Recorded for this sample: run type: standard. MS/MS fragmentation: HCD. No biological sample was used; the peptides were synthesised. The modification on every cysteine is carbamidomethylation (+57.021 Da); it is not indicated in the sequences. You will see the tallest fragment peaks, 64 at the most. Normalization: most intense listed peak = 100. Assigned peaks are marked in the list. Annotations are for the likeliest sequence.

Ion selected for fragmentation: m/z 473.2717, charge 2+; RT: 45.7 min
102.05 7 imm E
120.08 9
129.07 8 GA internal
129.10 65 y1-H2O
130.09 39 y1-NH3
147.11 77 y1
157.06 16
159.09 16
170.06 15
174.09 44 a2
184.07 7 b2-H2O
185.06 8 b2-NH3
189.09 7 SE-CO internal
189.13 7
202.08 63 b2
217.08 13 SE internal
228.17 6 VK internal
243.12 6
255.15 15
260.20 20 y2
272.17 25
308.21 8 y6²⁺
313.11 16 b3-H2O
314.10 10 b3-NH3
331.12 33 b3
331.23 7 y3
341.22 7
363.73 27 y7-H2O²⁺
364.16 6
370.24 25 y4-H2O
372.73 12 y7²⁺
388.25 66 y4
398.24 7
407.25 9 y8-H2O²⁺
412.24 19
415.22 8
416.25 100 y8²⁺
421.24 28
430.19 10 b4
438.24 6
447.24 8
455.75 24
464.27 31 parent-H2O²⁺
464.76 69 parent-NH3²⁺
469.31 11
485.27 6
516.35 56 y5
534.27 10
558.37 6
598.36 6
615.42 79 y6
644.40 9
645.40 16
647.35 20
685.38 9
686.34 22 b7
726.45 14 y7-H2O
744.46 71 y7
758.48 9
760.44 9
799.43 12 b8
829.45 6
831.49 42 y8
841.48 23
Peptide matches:
1. NSEVKGALK, 99%
Mods: none
Chemical formula: C40H72N12O14
Calculated mass: 944.5291 Da
Precursor mass error: -0.3 ppm
Share of listed intensity explained: 75%
Precursor neutral mass: 944.529 Da
Order not shown by the fragments: none